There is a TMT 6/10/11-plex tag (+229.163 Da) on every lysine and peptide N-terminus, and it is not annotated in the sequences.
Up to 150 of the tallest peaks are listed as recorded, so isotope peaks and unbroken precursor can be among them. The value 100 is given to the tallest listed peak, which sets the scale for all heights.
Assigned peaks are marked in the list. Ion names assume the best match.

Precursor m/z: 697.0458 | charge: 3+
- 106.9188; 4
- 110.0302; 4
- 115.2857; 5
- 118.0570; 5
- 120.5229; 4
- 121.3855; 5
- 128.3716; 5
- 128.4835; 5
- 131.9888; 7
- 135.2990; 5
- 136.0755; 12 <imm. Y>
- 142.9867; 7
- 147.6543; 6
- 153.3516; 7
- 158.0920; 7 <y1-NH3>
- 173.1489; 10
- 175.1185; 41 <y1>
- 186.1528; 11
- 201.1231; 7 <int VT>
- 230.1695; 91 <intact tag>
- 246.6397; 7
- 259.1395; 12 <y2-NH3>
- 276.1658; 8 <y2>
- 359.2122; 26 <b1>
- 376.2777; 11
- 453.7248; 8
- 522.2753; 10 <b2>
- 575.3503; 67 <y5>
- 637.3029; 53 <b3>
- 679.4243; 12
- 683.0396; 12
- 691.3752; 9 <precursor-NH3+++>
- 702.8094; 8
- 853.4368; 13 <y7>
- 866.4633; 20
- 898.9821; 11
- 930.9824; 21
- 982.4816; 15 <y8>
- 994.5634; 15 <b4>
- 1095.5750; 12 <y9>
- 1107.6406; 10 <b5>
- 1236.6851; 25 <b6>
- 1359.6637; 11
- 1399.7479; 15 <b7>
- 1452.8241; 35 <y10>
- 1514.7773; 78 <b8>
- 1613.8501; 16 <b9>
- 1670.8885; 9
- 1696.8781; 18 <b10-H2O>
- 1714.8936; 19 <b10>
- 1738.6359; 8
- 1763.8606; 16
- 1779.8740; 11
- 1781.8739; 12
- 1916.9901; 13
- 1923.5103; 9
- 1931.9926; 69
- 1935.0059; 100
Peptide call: EYDKLEYDVTVTR (very high)
PTMs: only the fixed ones | Precursor mass error: +0.5 ppm | Intensity explained: 57% | Organism: Canis lupus

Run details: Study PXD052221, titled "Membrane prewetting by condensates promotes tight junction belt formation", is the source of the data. Organism of origin: Canis lupus familiaris. Recorded for this sample: strain: MDCK-II. Proteolysis was carried out with trypsin. Instrument for these spectra: Orbitrap Fusion Lumos.